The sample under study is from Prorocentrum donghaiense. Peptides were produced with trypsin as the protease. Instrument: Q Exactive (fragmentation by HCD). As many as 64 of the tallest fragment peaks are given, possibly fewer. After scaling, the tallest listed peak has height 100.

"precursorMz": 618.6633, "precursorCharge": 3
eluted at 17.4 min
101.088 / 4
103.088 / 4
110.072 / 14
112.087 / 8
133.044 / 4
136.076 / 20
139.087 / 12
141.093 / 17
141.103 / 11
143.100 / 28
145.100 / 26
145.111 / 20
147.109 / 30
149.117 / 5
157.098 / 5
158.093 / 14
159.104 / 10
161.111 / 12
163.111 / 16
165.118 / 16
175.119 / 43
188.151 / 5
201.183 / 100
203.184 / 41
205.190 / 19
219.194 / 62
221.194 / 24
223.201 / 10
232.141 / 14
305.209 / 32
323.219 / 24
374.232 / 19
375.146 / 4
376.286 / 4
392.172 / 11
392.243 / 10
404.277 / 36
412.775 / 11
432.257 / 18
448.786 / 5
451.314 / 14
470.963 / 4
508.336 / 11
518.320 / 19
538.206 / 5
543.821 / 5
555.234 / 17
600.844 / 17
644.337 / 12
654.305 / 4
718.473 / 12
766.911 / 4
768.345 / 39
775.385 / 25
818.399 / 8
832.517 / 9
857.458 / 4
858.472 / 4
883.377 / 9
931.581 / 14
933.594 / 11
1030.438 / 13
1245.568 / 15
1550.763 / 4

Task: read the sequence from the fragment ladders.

Precursor: m/z 618.6633; charge: 3+; neutral mass: 1852.968 Da.

y series | from C-terminus | start H2O + H+ (19.018):
y1 175.119: +156.101 = R
y3 392.172: +217.053 = a gap that fits C(+57.02) + G (order open)
y4 555.234: +163.062 = Y
y5 654.305: +99.071 = V
y6 768.345: +114.040 = N
y7 883.377: +115.032 = D
y8 1030.438: +147.061 = F
From the final y ion to the whole peptide (MH+): 823.54 = a gap that fits K(+304.21) + S, after taking off the terminal +304.21 (order open)

Sequence with mass gaps: [823.54]FDNVY[217.053]R.

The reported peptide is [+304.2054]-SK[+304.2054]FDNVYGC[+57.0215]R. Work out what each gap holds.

823.54: [+304.2054]-SK[+304.2054], 823.538 by calculation
217.053: GC[+57.0215], 217.052 by calculation
Whole peptide: calculated 1852.972 Da, measured 1852.968.

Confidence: 99%
Peak annotations:
ion	m/z
R-NH3 immonium	112.087
C(cam) immonium	133.044
Y immonium	136.076
y1-NH3	158.093
y1	175.119
y3-NH3	375.146
y3	392.172
b1	392.243
b2²⁺	412.775
y4-NH3	538.206
b4²⁺	543.821
y4	555.234
b5²⁺	600.844
y5	654.305
y6	768.345
y7	883.377
y8	1030.438